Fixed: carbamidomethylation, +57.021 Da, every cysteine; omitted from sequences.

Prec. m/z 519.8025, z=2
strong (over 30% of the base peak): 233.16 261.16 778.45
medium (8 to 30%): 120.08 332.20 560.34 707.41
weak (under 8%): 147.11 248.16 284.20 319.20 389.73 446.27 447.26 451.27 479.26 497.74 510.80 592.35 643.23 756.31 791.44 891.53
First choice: FLAFLQATK (near certain, 99%)
Mods: none; Elemental formula: C51H79N11O12; Monoisotopic mass: 1037.5910 Da; Precursor error: -0.5 ppm; Intensity explained: 98%
Marked peaks: imm F = 120.08; y1 = 147.11; a2 = 233.16; y2 = 248.16; b2 = 261.16; y3 = 319.20; b3 = 332.20; y7++ = 389.73; y8++ = 446.27; y4 = 447.26; a4 = 451.27; b4 = 479.26; precursor-H2O++ = 510.80; y5 = 560.34; b5 = 592.35; y6 = 707.41; y7 = 778.45; b7 = 791.44; y8 = 891.53

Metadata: The sample: run type: standard. Which fragmentation method? HCD. Source: synthetic peptides.